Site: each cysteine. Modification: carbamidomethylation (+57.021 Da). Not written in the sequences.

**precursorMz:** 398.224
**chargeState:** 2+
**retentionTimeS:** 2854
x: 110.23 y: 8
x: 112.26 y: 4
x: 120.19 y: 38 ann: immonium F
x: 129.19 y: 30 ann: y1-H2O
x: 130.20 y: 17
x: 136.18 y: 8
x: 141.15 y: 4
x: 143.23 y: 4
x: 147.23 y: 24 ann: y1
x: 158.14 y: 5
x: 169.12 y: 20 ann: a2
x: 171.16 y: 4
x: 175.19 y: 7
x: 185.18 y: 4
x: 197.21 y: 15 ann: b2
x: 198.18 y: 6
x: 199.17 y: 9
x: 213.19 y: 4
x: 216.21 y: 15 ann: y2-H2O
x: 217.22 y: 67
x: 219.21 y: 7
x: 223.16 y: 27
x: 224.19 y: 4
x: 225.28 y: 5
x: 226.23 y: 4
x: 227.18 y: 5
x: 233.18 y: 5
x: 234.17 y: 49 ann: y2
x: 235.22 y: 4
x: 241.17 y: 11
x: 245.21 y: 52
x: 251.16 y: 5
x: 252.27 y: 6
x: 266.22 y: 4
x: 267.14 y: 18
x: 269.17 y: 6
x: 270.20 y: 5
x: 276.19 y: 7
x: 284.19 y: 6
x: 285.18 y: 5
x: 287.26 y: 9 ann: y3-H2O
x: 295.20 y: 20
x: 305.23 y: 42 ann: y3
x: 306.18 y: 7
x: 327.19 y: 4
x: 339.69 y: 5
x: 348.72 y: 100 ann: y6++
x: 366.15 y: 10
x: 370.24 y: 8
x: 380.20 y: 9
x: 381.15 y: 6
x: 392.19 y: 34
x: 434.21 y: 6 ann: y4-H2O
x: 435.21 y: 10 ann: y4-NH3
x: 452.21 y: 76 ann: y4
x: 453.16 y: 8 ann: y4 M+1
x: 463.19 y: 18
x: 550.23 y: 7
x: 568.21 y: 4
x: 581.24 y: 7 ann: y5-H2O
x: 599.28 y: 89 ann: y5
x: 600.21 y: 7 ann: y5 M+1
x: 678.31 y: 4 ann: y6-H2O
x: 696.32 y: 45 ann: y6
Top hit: VPFFASK, near certain
PTMs: none
Explained intensity: 56%
Backbone bonds with an ion: 6 of 6
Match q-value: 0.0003

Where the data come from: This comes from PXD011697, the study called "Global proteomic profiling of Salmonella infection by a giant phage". Species sampled: Salmonella phage SPN3US. Experimental condition: material: cells; medium: M9CA medium with glucose. Proteins were digested with trypsin. The instrument used was Orbitrap Fusion Lumos. Fragment masses are of low resolution, good to about 0.5 m/z.